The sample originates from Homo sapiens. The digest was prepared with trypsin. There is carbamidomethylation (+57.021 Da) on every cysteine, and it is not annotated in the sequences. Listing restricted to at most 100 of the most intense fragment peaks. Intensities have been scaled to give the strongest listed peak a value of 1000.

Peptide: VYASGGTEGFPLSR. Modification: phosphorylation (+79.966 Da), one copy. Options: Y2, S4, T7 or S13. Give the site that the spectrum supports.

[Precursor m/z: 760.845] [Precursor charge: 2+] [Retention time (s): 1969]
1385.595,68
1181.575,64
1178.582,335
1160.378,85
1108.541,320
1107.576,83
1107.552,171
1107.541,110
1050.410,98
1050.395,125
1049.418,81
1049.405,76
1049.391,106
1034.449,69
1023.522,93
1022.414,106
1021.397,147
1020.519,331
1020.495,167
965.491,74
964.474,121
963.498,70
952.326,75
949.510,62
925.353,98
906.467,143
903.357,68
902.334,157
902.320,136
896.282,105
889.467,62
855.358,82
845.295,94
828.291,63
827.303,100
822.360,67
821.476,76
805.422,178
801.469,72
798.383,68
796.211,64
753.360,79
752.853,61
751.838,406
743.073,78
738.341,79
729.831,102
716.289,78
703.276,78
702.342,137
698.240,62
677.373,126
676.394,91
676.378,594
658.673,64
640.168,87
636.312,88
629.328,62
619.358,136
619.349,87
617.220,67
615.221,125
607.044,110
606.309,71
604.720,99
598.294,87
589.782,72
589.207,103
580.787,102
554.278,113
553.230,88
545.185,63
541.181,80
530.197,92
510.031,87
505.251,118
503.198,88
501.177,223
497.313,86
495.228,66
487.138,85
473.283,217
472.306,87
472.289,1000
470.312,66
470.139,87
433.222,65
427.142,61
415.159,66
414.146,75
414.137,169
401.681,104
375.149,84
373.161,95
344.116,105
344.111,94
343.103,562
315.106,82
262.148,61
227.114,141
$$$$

Putting the modification on Y2 matches b2 at 343.103, y11^2 at 554.278 and y12 at 1178.582; putting it on S4 does not. Fits Y2, not T7: b2 at 343.103, y10 at 1020.519 and y12 at 1178.582. There is a fit between b2 at 343.103, y4 at 472.289 and y6 at 676.378 and Y2, and none between b2 at 343.103, y4 at 472.289 and y6 at 676.378 and S13. Modification site Y2, peptide VY[Phospho]ASGGTEGFPLSR.

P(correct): 98%
Ions assigned: 262.148 -> y2 +SR | 472.289 -> y4 +PL | 619.358 -> y5 +F | 676.378 -> y6 +G | 805.422 -> y7 +E | 906.467 -> y8 +T | 963.498 -> y9 +G | 1020.519 -> y10 +G | 1107.541 -> y11 +S | 554.278 -> y11^2 | 1178.582 -> y12 +A | 589.782 -> y12^2 | 343.103 -> b2 +VY[Phospho] | 414.146 -> b3 +A | 501.177 -> b4 +S | 615.221 -> b6 +GG | 845.295 -> b8 +TE | 902.334 -> b9 +G | 1049.391 -> b10 +F | 580.787 -> y12-18^2 | 827.303 -> b8-18 | 315.106 -> a2 | 751.838 -> parent-18^2 | 1050.395 -> b10 13C